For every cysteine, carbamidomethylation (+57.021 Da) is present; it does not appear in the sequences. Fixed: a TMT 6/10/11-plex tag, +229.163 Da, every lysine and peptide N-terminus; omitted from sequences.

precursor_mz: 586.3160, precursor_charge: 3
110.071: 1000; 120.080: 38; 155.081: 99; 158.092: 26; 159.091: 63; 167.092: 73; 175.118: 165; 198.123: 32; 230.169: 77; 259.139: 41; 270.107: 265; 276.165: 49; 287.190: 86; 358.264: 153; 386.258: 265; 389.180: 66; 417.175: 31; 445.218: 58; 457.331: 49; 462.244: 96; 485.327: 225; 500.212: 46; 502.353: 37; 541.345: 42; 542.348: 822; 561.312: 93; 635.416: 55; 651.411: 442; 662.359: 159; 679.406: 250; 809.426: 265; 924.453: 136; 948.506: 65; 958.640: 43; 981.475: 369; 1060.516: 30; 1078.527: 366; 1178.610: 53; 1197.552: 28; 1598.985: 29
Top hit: GVVGHPGDFTVWTR (prob. 0.99)
Molecular formula: C78[13C]4H122N21[15N]O21
Theoretical neutral mass: 1755.9259 Da
Protein: Calponin-homology (CH) domain-containing protein (NEMVEDRAFT_v1g239614, A7RNL3)
Neutral mass: 1755.926 Da
Identified fragments: 175.118 = y1 | 276.165 = y2 | 462.244 = y3 | 561.312 = y4 | 662.359 = y5 | 809.426 = y6 | 924.453 = y7 | 981.475 = y8 | 1078.527 = y9 | 287.190 = b1 | 386.258 = b2 | 485.327 = b3 | 542.348 = b4 | 679.406 = b5 | 948.506 = b8 | 158.092 = y1-NH3 | 259.139 = y2-NH3 | 445.218 = y3-NH3 | 1060.516 = y9-H2O | 1178.610 = b10-H2O | 358.264 = a2 | 457.331 = a3 | 651.411 = a5 | 155.081 = internal-PG | 270.107 = internal-PGD | 417.175 = internal-PGDF | 110.071 = H immonium | 120.080 = F immonium | 159.091 = W immonium | 230.169 = cleaved tag

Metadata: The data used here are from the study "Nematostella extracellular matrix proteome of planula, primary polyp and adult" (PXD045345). The sample derives from Nematostella vectensis. Protein digestion was performed with trypsin. Analysis was carried out on Q Exactive.